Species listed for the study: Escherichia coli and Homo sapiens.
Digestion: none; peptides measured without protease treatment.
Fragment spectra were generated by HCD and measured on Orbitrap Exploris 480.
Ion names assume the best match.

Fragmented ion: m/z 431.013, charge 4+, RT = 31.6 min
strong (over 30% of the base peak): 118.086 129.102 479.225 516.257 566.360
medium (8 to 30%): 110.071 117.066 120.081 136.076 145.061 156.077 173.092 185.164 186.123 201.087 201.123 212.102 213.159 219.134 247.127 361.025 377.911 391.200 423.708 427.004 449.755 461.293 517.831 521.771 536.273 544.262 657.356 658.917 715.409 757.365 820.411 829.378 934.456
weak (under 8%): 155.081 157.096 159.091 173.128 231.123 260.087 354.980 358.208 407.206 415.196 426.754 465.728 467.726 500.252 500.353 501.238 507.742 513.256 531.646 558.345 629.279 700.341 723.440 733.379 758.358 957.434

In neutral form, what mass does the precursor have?
1720.023 Da, the result of (m/z minus 1.00728) times 4.

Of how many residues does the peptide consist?
Its length is 14 residues.

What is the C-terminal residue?
V, valine.

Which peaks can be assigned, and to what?
y1 = 118.086 | y7++ = 461.293 | y8++ = 517.831 | y9++ = 566.360 | y9+++ = 377.911 | y11++ = 658.917 | y12++ = 723.440 | y13+++ = 531.646 | y2-H2O = 213.159 | precursor-NH3++++ = 426.754 | H immonium = 110.071 | F immonium = 120.081 | precursor-NH3++++ M+1 = 427.004

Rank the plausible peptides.
KFEGKPLLQRHRLV
Conf.: 0.99
Further peaks fit a co-eluting peptide: SGDPNYLHRMT [z=3] - b2 = 145.061 | b3 = 260.087 | y3 = 407.206 | y6 = 820.411 | y7 = 934.456